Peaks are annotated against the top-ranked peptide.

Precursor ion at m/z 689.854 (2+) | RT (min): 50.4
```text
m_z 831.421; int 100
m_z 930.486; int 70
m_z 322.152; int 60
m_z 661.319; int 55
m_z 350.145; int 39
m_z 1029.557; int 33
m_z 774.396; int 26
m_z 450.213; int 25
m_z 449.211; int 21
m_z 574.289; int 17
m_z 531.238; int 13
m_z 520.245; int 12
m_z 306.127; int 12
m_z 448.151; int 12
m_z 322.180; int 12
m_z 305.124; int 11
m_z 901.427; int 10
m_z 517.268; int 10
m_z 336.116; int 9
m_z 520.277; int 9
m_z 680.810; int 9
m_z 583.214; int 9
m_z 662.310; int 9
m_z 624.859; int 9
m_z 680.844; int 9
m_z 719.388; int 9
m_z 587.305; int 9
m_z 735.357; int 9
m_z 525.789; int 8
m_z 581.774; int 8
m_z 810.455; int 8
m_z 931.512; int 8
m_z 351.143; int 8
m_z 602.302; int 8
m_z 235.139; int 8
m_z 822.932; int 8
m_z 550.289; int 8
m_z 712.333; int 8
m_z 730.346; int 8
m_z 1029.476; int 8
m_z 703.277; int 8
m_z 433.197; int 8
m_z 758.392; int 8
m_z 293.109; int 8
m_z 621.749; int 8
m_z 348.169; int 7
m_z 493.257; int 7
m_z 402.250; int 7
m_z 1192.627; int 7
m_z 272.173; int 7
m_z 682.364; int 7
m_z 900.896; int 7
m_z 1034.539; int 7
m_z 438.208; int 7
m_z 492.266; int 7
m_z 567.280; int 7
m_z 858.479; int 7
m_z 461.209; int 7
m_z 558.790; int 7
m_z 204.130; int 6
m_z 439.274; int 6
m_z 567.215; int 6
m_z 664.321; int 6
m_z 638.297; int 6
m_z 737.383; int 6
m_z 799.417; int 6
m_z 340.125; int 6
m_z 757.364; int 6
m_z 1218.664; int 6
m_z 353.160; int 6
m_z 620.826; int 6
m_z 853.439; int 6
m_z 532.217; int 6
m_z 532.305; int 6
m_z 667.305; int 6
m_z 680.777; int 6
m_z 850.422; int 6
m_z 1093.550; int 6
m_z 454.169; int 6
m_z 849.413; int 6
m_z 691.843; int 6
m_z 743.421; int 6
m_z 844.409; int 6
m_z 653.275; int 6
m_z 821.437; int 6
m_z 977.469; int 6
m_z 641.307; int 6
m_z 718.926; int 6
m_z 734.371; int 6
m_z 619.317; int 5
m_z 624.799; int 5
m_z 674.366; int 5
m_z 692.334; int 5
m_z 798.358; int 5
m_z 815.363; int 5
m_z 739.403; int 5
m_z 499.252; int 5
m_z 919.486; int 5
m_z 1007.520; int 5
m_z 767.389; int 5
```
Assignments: 402.25 is y4 | 517.27 is y5 +N(deam) | 574.29 is y6 +G | 661.32 is y7 +S | 774.40 is y8 +L | 831.42 is y9 +G | 930.49 is y10 +V | 1029.56 is y11 +V | 1192.63 is y12 +Y | 350.15 is b2 +WY | 449.21 is b3 +V | 977.47 is b9 | 757.36 is y8-NH3 | 322.15 is a2 | 680.84 is parent-H2O++
Ranking: {"WYVVGLSGN(deam)AVGR": "95%"}
Chemical formula: C63H95N17O18 | Neutral mass: 1377.693 Da | Residues whose order the peaks leave open: A10-R13

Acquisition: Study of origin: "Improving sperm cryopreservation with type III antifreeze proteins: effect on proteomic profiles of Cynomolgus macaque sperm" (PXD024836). Sample conditions: organism: Macaca fascicularis; material: sperm. Digestion: trypsin. Instrument used: timsTOF Pro.